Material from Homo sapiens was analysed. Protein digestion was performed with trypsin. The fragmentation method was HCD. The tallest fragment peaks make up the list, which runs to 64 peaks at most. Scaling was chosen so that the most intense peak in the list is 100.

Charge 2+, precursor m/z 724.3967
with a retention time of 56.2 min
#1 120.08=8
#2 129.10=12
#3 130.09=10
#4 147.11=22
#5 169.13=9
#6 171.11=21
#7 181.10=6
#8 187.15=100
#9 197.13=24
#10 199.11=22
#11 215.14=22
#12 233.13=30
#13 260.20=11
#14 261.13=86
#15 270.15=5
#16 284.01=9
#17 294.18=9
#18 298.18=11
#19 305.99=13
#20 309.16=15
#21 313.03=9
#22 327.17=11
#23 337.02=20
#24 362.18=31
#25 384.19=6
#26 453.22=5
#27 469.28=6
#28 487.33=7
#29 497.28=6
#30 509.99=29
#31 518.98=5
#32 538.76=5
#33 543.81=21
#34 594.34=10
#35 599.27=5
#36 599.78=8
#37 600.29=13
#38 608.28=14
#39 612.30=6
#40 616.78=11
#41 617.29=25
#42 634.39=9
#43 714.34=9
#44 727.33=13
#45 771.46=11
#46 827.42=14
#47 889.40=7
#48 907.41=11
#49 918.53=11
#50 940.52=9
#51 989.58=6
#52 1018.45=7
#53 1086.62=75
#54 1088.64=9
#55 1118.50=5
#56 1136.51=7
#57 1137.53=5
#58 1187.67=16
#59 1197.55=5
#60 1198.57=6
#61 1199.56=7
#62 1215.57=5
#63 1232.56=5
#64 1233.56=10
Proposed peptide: M(+15.99)LTPAFHFNILK [99%]
Modified residues: oxidation on M1
Formula: C69H106N16O16S
Calculated mass: 1446.7693 Da
Mass error: +6.6 ppm
Measured neutral mass: 1446.779 Da
Order taken from the database: M1-L2, P4-A5, N9-I10
What each peak is: 120.08 [imm. F]; 129.10 [y1-H2O]; 130.09 [y1-NH3]; 147.11 [y1]; 197.13 [b2-CH4SO]; 233.13 [a2]; 260.20 [y2]; 261.13 [b2]; 270.15 [int. TPA]; 298.18 [b3-CH4SO]; 362.18 [b3]; 487.33 [y4]; 543.81 [y9^2+]; 634.39 [y5]; 714.34 [int. PAFHFN]; 771.46 [y6]; 918.53 [y7]; 1086.62 [y9]; 1187.67 [y10]